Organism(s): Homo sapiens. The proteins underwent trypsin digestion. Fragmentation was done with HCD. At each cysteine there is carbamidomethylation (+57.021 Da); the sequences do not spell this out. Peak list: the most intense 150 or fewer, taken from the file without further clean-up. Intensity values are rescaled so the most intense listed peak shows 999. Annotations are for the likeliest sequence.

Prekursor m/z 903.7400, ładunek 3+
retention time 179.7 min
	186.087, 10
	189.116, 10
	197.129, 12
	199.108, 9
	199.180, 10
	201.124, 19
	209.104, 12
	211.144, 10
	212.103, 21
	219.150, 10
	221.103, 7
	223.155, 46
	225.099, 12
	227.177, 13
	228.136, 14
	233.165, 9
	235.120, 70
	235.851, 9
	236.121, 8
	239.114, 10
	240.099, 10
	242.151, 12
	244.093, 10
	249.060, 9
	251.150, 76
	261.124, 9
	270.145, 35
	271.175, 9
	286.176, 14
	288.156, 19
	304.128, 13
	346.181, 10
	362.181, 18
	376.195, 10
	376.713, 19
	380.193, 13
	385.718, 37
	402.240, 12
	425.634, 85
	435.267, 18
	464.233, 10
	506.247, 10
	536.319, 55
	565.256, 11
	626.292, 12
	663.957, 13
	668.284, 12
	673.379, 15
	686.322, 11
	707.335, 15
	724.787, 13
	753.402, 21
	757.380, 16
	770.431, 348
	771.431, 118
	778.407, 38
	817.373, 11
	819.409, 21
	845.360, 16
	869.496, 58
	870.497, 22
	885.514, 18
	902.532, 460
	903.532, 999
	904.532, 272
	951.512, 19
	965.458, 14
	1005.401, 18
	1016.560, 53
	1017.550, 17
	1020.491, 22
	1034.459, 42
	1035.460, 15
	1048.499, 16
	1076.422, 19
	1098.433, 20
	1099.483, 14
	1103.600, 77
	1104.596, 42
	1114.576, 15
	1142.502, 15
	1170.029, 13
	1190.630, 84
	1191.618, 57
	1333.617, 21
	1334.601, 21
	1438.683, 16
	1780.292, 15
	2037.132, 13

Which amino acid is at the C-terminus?
Arginine, symbol R.

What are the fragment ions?
435.267 y3; 536.319 y4; 673.379 y5; 770.431 y6; 385.718 y6^2; 869.496 y7; 1016.560 y8; 1103.600 y9; 1190.630 y10; 201.124 b2; 288.156 b3; 845.360 b7; 1005.401 b8; 1076.422 b9; 724.787 b12^2; 753.402 y6-NH3; 376.713 y6-H2O^2; 270.145 b3-H2O; 668.284 b6-CH4SO; 817.373 a7; 186.087 int(NA); 197.129 int(VP); 221.103 int(HT-H2O); 235.120 int(PH); 239.114 int(HT); 244.093 int(EN); 236.121 int(PH) 13C; 771.431 y6 13C; 870.497 y7 13C; 1104.596 y9 13C

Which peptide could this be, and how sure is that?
{"SLSM[+15.9949]HCLCAEENASSFVPHTLFR": "99%"}

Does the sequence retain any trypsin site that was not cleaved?
No.

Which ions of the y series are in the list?
y3, y4, y5, y6, y7, y8, y9 and y10.

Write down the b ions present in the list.
b2, b3, b7, b8, b9 and b12.